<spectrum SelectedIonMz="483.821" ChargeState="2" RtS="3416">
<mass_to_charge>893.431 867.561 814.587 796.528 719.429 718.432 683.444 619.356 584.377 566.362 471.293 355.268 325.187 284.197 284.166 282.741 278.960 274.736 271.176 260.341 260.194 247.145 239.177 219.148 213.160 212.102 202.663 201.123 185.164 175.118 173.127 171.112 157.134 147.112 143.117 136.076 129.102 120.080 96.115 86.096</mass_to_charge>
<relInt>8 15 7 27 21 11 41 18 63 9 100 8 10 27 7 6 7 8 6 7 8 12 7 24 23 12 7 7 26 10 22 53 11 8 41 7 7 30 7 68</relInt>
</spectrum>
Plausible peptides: {"VALVLPNLK": "confident, 99%"}
Bonds covered: 7 of 8 | Observed mass: 965.627 Da | Cleavage: one end was not made by the enzyme
Labelled peaks: 471.293 is y4, 86.096 is imm(L/I), 584.377 is y5, 171.112 is b2, 143.117 is a2, 683.444 is y6, 284.197 is b3, 796.528 is y7, 185.164 is LV-CO internal, 213.160 is LV internal, 867.561 is y8, 212.102 is PN internal, 325.187 is LPN internal, 260.194 is y2, 147.112 is y1, 129.102 is y1-H2O

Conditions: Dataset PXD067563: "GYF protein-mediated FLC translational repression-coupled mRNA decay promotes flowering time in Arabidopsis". Organism of origin: Arabidopsis thaliana. Sample details: material: seedlings; time: 1 week old; genotype: wild type; treatment: GFP-Trap pull-down; extract: GFP-Trap immunoprecipitate, on-bead digest. Proteins were proteolysed with trypsin. Tandem mass spectra were obtained on Orbitrap Eclipse by means of HCD fragmentation.